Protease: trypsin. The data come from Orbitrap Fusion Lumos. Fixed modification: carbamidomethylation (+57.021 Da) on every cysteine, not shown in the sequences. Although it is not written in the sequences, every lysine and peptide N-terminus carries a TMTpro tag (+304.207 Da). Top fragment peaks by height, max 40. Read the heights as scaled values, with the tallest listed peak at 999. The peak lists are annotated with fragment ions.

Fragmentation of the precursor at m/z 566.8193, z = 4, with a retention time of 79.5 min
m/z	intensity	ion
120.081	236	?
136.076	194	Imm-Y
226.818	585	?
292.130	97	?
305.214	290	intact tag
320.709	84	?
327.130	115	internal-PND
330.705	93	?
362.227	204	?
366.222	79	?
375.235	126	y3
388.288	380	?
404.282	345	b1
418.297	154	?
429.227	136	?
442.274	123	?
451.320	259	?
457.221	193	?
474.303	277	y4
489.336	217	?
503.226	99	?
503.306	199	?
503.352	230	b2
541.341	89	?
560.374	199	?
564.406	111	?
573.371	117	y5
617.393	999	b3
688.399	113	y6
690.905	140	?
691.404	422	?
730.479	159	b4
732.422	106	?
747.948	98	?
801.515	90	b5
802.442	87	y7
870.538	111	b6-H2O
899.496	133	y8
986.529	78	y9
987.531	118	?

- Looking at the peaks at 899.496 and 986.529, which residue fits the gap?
  The observed gap, 87.033, agrees with the residue mass of serine (S), 87.032.

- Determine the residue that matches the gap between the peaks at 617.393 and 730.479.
  The observed gap, 113.086, agrees with the residue mass of leucine or isoleucine (L/I), 113.084.

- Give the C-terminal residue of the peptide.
  R (arginine).

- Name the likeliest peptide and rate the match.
  VVNIASYQVSPNDVVSIR
Confidence: very strong, 99%
Also possible: none